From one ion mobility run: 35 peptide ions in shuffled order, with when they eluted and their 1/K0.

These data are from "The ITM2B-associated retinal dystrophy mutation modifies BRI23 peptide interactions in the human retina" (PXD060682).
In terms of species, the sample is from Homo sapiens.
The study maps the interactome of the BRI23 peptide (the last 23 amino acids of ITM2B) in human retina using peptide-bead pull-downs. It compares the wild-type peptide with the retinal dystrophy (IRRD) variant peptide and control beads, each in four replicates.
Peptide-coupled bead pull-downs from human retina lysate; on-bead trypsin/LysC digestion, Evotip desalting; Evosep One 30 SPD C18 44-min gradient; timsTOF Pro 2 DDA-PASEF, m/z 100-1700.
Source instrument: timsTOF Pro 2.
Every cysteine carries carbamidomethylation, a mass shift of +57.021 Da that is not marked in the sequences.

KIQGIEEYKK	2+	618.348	9.2	0.923
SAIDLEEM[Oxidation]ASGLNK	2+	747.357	34.5	1.016
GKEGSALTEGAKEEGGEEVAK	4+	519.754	9.6	0.849
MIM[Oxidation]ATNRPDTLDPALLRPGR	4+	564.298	29.9	0.896
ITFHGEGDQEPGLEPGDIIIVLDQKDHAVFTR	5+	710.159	40.2	0.976
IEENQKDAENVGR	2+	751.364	7.1	1.000
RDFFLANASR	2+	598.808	20.9	0.949
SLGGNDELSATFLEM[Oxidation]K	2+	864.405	36.9	1.091
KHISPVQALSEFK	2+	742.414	25.6	1.033
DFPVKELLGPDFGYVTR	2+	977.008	41.3	1.192
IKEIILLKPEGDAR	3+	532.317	22.9	0.890
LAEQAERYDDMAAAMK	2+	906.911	21.3	1.171
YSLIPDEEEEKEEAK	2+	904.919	20.3	1.164
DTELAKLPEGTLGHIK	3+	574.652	26.7	0.894
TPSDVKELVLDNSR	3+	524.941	23.8	0.841
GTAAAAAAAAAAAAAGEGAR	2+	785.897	28.6	1.177
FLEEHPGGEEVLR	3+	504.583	18.9	0.814
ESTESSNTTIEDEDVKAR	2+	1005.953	10.5	1.168
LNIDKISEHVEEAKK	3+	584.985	17.8	0.867
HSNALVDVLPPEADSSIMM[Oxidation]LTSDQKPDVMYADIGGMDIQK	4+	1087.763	41.8	1.184
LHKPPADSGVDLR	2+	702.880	10.2	1.005
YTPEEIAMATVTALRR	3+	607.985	42.2	0.911
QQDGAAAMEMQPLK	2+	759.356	21.2	1.029
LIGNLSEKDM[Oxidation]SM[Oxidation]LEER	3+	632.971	31.2	0.911
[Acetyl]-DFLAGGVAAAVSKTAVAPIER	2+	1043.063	41.3	1.229
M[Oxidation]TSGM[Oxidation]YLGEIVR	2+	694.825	32.5	0.985
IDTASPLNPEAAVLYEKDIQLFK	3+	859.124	41.7	1.125
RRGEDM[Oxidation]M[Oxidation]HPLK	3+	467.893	9.0	0.757
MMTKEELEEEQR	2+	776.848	12.1	1.042
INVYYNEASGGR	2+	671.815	17.4	0.983
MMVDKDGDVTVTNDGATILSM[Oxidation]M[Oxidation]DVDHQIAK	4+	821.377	38.7	1.049
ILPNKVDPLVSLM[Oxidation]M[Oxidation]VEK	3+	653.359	41.2	0.862
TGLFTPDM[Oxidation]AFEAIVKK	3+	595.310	40.5	0.863
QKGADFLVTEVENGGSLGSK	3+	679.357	31.1	0.972
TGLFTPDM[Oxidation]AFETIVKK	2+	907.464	39.2	1.157